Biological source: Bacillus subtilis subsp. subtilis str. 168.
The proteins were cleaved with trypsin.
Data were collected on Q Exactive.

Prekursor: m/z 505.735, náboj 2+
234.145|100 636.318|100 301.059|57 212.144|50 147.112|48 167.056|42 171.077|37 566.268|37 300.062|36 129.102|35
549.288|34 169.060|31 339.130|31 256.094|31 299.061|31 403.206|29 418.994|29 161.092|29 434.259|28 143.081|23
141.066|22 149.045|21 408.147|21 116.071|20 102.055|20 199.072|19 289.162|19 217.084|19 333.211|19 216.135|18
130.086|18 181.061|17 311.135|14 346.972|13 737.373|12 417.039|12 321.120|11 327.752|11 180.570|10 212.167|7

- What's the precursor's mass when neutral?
  The value is 1009.455 Da, the product of (m/z − 1.00728) and 2.

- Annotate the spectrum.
  a1 = 102.055; y1-H2O = 129.102; y1-NH3 = 130.086; y1 = 147.112; b2-H2O = 169.060; y2-H2O = 216.135; y2 = 234.145; b3-H2O = 256.094; y3 = 333.211; y4 = 434.259; y5 = 549.288; y6 = 636.318; y7 = 737.373

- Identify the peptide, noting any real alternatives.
  EGSTSDTVSK (very high)